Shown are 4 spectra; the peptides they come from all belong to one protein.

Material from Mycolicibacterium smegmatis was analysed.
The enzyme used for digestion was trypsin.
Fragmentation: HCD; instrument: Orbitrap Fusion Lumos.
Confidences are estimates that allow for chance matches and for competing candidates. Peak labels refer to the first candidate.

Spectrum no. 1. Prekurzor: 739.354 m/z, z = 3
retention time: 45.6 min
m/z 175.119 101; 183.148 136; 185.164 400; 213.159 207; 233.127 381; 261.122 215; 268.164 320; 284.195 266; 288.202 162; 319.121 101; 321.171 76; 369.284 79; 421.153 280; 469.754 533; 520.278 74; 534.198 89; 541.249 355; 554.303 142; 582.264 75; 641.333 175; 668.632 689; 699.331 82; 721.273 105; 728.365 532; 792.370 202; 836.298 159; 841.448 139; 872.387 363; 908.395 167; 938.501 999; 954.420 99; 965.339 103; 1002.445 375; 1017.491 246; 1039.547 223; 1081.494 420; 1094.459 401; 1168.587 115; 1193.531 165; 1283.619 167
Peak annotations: y1 175.119, a2 185.164, b2 213.159, int(PY-CO) 233.127, int(PY) 261.122, y2 288.202, y5 2+ 321.171, int(PYC[+57.0215]) 421.153, y8 2+ 469.754, y9 2+ 520.278, y4 554.303, y5 641.333, y16 3+ 668.632, y12 2+ 699.331, int(PYC[+57.0215]WN) 721.273, y6 728.365, y13 2+ 792.370, int(PYC[+57.0215]WND) 836.298, y7 841.448, y14 2+ 872.387, y8 938.501, y16 2+ 1002.445, y9 1039.547, y10 1168.587, y11 1283.619
Candidates:
* VLPYC[+57.0215]WNDETPLSSHELR [almost certain, 99%]

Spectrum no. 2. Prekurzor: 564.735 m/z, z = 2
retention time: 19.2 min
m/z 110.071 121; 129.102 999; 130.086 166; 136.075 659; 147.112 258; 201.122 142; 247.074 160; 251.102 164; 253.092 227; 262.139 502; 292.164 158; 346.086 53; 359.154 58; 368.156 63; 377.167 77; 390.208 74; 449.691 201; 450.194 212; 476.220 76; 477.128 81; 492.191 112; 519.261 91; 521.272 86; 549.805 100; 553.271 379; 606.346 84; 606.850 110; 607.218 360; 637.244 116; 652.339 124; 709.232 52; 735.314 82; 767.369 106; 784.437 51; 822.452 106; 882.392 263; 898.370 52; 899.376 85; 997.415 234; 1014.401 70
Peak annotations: Y immonium 136.075, b2 247.074, int(DDD) 346.086, y3 390.208, b4 477.128, y4 553.271, y5 652.339, y6 767.369, y7 882.392, y8 997.415
Candidates:
* MDDDVYQSR [almost certain, 99%]

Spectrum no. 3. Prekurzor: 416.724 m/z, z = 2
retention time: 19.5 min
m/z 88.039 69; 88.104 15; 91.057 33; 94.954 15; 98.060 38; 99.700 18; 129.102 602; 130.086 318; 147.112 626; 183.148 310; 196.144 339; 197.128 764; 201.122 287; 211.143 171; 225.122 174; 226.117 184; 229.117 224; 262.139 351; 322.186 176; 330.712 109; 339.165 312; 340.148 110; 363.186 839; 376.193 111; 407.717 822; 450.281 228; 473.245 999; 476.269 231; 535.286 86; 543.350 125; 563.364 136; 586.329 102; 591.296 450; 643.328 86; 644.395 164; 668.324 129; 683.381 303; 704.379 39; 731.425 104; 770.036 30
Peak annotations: D immonium 88.039, y1-H2O 129.102, y1-NH3 130.086, y1 147.112, int(LD-CO) 201.122, b2-NH3 225.122, int(LD) 229.117, y2 262.139, b3-H2O 339.165, b3-NH3 340.148, y3 363.186, p-H2O 2+ 407.717, y4 476.269, y5 591.296, b6-H2O 668.324, y6 704.379
Candidates:
* QLDITDK [almost certain, 99%]
Likely also present: KLAHLPLPNSR (3+, m/z 415.92): y3 376.193, b4 450.281, y4 473.245, b5 563.364, y5 586.329, y6 683.381

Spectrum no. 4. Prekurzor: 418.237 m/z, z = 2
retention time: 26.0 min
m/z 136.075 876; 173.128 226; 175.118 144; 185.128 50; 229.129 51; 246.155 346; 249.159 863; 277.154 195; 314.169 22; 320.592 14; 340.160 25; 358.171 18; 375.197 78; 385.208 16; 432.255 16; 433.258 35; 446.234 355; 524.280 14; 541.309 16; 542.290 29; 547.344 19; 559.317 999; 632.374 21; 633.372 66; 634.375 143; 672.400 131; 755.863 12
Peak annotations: Y immonium 136.075, y1 175.118, int(LA) 185.128, y2-NH3 229.129, y2 246.155, a2 249.159, b2 277.154, int(LAE) 314.169, y3-NH3 358.171, y3 375.197, int(LAEA) 385.208, y4 446.234, y5-H2O 541.309, y5-NH3 542.290, y5 559.317, y6 672.400
Candidates:
* YLLAEAR [almost certain, 99%]

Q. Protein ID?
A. Isoleucine--tRNA ligase (ileS, A0QX46).

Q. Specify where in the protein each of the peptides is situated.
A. QLDITDK (100-106), VLPYCWNDETPLSSHELR (179-196), MDDDVYQSR (197-205), YLLAEAR (261-267).

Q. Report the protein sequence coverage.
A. Coverage by residue: 41 of 1040 (4%).